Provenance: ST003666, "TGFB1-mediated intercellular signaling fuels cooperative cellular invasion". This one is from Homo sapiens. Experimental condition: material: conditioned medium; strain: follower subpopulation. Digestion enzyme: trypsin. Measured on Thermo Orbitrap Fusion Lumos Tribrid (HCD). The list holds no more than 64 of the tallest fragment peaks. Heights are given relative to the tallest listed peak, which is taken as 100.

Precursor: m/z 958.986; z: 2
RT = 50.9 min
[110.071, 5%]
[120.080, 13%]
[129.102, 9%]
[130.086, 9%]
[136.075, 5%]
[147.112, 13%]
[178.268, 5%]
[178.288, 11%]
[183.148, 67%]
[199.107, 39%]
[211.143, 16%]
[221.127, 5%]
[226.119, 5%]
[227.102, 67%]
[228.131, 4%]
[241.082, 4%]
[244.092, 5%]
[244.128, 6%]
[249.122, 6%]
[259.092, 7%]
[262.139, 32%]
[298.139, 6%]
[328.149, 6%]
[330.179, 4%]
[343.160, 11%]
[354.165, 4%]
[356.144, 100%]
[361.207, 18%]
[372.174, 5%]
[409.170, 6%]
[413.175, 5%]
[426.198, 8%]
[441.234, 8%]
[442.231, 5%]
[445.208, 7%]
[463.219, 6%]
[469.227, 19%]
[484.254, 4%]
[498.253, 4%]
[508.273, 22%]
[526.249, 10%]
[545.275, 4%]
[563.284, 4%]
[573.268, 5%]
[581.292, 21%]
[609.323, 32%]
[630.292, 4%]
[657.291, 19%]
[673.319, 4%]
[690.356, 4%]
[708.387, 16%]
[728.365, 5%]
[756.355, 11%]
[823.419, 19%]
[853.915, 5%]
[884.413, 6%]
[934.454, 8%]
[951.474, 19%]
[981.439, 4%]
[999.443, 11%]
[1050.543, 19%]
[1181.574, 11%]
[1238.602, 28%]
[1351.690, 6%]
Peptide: PIPEELGMVQDVTFVDK
P(correct): 0.98
Explained intensity: 80%
Bond coverage: 13 of 16
From protein: Cochlin (COCH, O43405)
Residues: 304-320
Protein's organism: Homo sapiens
Order not fixed by the main ion series: P1-I2, P3-E5
Labelled peaks: immonium F (120.080), y1-H2O (129.102), y1-NH3 (130.086), y1 (147.112), a2 (183.148), int PE-CO (199.107), b2 (211.143), int TF-CO (221.127), int PE (227.102), int VQ (228.131), int EE-H2O (241.082), int QD (244.092), y2-H2O (244.128), int TF (249.122), int EE (259.092), y2 (262.139), int VQD (343.160), int EEL-H2O (354.165), int PEE (356.144), y3 (361.207), int EEL (372.174), int VQDV (442.231), int DVTF (463.219), int IPEE (469.227), y4 (508.273), int PEELG (526.249), y5 (609.323), int PEELGM (657.291), y6 (708.387), y7 (823.419), y15²⁺ (853.915), y8-NH3 (934.454), y8 (951.474), y9 (1050.543), y10 (1181.574), y11 (1238.602), y12 (1351.690)